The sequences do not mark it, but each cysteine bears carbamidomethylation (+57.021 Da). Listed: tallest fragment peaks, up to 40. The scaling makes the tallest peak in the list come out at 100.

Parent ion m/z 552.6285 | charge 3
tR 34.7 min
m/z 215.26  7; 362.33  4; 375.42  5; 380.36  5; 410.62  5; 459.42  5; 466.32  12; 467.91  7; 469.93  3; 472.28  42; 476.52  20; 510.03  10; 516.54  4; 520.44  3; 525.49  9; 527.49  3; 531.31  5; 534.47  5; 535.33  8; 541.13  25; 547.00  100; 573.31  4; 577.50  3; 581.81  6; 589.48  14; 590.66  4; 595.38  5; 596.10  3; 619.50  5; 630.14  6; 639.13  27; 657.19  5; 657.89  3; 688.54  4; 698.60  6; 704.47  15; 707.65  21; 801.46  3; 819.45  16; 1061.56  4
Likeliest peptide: ELHSKNKDDLTLSR
Confidence: 0.99
Precursor error: -0.1 ppm
Backbone bonds with an ion: 9 of 13
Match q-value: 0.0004
Protein: Microtubule-associated protein (MAP2, A0A6J0SJ26)
Residues: 734-747
Order not shown by the fragments: S4-K5, N6-K7, L12-R14
Fragment assignments: 547.00 = prec-H2O+++, 472.28 = y_12+++, 639.13 = y_11++, 707.65 = y_12++, 476.52 = y_4, 819.45 = y_7, 704.47 = y_6, 589.48 = y_5, 510.03 = y_13+++, 525.49 = b_9-H2O++, 467.91 = b_8-H2O++, 215.26 = a_2, 380.36 = b_3, 531.31 = y_9++, 375.42 = y_3, 534.47 = b_9++, 459.42 = y_4-NH3, 590.66 = y_5 13C, 362.33 = b_3-H2O, 1061.56 = y_9, 577.50 = b_5-H2O

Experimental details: The specimen is from Pogona vitticeps. Protease for the digest: trypsin. MS used: Orbitrap Fusion Lumos. Low-resolution MS/MS; allow 0.5 m/z on fragment masses.